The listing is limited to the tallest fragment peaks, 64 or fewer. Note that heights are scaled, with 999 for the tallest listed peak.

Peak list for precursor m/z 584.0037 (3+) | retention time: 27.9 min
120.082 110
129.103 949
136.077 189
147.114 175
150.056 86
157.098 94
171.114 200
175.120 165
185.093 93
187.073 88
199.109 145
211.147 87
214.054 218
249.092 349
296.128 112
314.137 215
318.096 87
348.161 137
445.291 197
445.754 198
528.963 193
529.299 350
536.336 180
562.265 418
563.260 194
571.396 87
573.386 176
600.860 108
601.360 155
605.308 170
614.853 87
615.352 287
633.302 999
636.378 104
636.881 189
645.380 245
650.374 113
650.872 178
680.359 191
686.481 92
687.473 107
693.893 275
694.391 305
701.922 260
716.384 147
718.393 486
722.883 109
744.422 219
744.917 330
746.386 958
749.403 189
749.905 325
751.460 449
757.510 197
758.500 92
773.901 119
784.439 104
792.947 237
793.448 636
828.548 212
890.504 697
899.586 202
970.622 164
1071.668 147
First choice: TM(+15.99)VLTGLKPLGAEYLK
Conf.: probable
PTMs: oxidation on M2 | Formula: C80H136N18O23S | Calculated monoisotopic mass: 1748.9746 Da | Error: +8.3 ppm | Bonds covered: 7 of 15 | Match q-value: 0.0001 | Source protein: Oligopeptidase F (DEACI_1797, A0A8S0WN92) | Residues: 324-339 | Protein's organism: Acididesulfobacillus acetoxydans | Observed mass: 1748.989 Da
Peak labels: y1-18 = 129.103, Imm-Y = 136.077, y1 = 147.114, b2-64 = 185.093, b2 = 249.092, b3 = 348.161, y8(2+) = 445.754, y12-18(2+) = 636.378, y12(2+) = 645.380, y6 = 680.359, y13(2+) = 701.922, y14(2+) = 751.460, y7 = 793.448, y8 = 890.504
Looks chimeric with: RFEEALPTDAETAAAALKKAAR/4 at m/z 583.32, with y1 = 175.120, y4 = 445.291, b4 = 562.265, y5 = 573.386, b5 = 633.302, b6 = 746.386, y7 = 757.510, y8 = 828.548, y9 = 899.586, y10 = 970.622, y11 = 1071.668

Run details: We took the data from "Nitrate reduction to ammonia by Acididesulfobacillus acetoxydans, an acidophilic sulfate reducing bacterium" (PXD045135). The sample under study is from Acididesulfobacillus acetoxydans. The enzyme used for digestion was trypsin. Data were collected with HCD fragmentation on Orbitrap Exploris 480.